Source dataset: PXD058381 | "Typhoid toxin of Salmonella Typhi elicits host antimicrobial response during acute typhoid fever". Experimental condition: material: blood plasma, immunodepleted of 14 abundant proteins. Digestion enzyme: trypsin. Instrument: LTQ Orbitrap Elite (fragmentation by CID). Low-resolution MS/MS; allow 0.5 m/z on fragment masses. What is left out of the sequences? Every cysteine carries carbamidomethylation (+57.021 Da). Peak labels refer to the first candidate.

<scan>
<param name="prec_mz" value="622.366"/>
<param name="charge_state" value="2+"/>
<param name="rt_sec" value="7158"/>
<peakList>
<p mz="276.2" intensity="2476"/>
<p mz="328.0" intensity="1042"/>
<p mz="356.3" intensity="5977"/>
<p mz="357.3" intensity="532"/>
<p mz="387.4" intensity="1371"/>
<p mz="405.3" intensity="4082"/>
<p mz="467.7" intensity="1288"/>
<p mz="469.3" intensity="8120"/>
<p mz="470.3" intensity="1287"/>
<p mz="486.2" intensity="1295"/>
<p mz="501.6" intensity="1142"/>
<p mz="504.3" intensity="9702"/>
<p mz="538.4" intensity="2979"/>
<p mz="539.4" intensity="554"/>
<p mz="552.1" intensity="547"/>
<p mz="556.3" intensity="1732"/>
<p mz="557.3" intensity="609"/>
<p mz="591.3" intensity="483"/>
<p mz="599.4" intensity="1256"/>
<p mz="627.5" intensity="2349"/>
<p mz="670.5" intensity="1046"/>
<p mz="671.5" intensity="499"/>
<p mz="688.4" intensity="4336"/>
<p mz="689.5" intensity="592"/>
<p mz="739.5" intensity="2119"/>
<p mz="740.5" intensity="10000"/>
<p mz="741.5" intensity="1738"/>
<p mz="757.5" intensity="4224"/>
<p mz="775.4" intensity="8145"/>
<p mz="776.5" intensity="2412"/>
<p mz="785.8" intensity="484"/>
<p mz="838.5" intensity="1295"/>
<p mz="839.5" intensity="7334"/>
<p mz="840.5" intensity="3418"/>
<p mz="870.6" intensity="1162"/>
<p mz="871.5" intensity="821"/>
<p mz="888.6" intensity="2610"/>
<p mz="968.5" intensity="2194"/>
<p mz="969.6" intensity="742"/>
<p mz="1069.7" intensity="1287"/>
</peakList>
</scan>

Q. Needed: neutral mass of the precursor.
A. 1242.717 Da, calculated as (m/z − 1.00728) × 2.

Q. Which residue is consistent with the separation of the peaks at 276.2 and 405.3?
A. The gap is 129.1, which matches glutamate (E), residue mass 129.0.

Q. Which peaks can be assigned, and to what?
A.
276.2 y2
405.3 y3
504.3 y4
688.4 y6
775.4 y7
888.6 y8
501.6 y9²⁺
552.1 y10²⁺
356.3 b3
469.3 b4
556.3 b5
627.5 b6
740.5 b7
839.5 b8
968.5 b9
1069.7 b10
486.2 y4-H2O
670.5 y6-H2O
538.4 b5-H2O
599.4 a6 or y5-H2O
357.3 b3 M+1
470.3 b4 M+1
539.4 b5-H2O M+1
557.3 b5 M+1
689.5 y6 M+1
741.5 b7 M+1
776.5 y7 M+1
840.5 b8 M+1
969.6 b9 M+1

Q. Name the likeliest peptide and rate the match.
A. (+27.99)-ITLLSALVETR (prob. 90%)

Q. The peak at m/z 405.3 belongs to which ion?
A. The ion at m/z 405.3 is y3, corresponding to the last 3 residues (ETR), charge 1+.